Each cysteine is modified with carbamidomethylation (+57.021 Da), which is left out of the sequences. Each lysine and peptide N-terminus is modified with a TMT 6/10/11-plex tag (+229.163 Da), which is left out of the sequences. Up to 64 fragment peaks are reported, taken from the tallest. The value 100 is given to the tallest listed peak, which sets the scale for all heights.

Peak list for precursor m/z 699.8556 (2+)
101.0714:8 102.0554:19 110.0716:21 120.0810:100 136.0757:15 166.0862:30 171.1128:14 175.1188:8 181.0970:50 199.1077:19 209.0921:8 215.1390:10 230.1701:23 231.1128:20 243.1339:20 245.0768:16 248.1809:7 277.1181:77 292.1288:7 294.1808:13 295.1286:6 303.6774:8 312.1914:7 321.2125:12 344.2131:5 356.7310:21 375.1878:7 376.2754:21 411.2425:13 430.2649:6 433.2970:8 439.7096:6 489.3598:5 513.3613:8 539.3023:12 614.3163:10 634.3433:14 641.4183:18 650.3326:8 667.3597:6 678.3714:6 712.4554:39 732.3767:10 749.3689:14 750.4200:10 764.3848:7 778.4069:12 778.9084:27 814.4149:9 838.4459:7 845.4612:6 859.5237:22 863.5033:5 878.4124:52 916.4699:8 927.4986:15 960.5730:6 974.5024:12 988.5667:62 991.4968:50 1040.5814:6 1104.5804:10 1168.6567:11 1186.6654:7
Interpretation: TM(ox)GVDELIEF - almost certain, 99%
Elemental formula: C59[13C]4H100N11[15N]O21S; Error: +1.1 ppm; From protein: Enolase (eno, A0A6P1ZJP1); Residues: 262-271; Organism: Oceanidesulfovibrio marinus; Observed mass: 1397.697 Da; Residues whose order the peaks leave open: T1-V4
Interpreted peaks:
101.0714 8 n/a
102.0554 19 immonium E
110.0716 21 n/a
120.0810 100 immonium F
136.0757 15 n/a
166.0862 30 y1
171.1128 14 n/a
175.1188 8 n/a
181.0970 50 n/a
199.1077 19 n/a
209.0921 8 n/a
215.1390 10 n/a
230.1701 23 tag ion
231.1128 20 n/a
243.1339 20 n/a
245.0768 16 n/a
248.1809 7 n/a
277.1181 77 y2-H2O
292.1288 7 n/a
294.1808 13 n/a
295.1286 6 y2
303.6774 8 n/a
312.1914 7 n/a
321.2125 12 n/a
344.2131 5 n/a
356.7310 21 n/a
375.1878 7 n/a
376.2754 21 n/a
411.2425 13 n/a
430.2649 6 n/a
433.2970 8 n/a
439.7096 6 n/a
489.3598 5 n/a
513.3613 8 n/a
539.3023 12 n/a
614.3163 10 n/a
634.3433 14 b4
641.4183 18 n/a
650.3326 8 n/a
667.3597 6 n/a
678.3714 6 n/a
712.4554 39 n/a
732.3767 10 n/a
749.3689 14 b5
750.4200 10 n/a
764.3848 7 n/a
778.4069 12 n/a
778.9084 27 n/a
814.4149 9 b6-CH4SO
838.4459 7 n/a
845.4612 6 n/a
859.5237 22 n/a
863.5033 5 n/a
878.4124 52 b6
916.4699 8 n/a
927.4986 15 b7-CH4SO
960.5730 6 n/a
974.5024 12 n/a
988.5667 62 n/a
991.4968 50 b7
1040.5814 6 b8-CH4SO
1104.5804 10 b8
1168.6567 11 n/a
1186.6654 7 n/a

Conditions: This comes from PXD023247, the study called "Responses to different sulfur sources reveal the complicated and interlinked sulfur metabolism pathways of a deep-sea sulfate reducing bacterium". Species: Oceanidesulfovibrio marinus. Digestion: trypsin. Precursors were fragmented using HCD; instrument: Q Exactive Plus.